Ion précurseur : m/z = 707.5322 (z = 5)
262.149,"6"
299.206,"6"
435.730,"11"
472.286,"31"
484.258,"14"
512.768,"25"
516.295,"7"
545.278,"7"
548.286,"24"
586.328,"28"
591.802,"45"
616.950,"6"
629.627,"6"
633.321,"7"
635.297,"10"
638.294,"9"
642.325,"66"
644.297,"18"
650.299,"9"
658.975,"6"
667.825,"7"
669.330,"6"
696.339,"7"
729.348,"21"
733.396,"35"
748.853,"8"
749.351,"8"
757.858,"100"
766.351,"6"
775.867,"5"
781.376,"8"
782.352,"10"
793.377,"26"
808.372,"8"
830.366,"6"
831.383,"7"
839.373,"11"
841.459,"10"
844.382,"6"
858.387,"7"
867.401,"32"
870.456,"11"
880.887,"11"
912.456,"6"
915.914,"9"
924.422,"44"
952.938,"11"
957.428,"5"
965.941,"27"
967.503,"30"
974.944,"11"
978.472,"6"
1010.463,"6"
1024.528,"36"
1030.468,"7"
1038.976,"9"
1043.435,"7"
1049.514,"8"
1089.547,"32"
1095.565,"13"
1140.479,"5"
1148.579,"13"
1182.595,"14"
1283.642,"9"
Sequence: GLTEGLHGFHVHEFGDNTAGC[Propionamide]TSAGPHFNPLSR (prob. 0.90)
Calculated monoisotopic mass: 3532.6331 Da
Mass error: -2.4 ppm
Matched intensity: 75%
Bond coverage: 19 of 32
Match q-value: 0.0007
Precursor neutral mass: 3532.625 Da
Matched peaks:
ion	m/z
y2 +SR	262.15
y4 +PL	472.29
y5 +N	586.33
y6 +F	733.40
y7 +H	870.46
y7^2	435.73
y8 +P	967.50
y8^2	484.26
y9 +G	1024.53
y9^2	512.77
y10 +A	1095.57
y10^2	548.29
y11 +S	1182.60
y11^2	591.80
y12 +T	1283.64
y12^2	642.33
y13^2 +C[Propionamide]	729.35
y14^2 +G	757.86
y15^2 +A	793.38
b9	912.46
b10 +H	1049.51
b11 +V	1148.58
b14^2 +HEF	781.38
b16^2 +GD	867.40
b17^2 +N	924.42
b18^2 +T	974.94
b18^3	650.30
b19^2 +A	1010.46
b20^2 +G	1038.98
y12-H2O^2	633.32
y14-H2O^2	748.85
y14-NH3^2	749.35
b17-NH3^2	915.91
b18-H2O^2	965.94
b20-NH3^2	1030.47

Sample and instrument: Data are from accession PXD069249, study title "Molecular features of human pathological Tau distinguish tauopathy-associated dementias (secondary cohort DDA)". Source species: Homo sapiens. Recorded for this sample: material: brain tissue, Brodmann area 39; extract: sarkosyl-insoluble fraction; clinical group: progressive supranuclear palsy. The digestion used trypsin. Mass spectrometer: Q Exactive HF. Fragmentation method: HCD.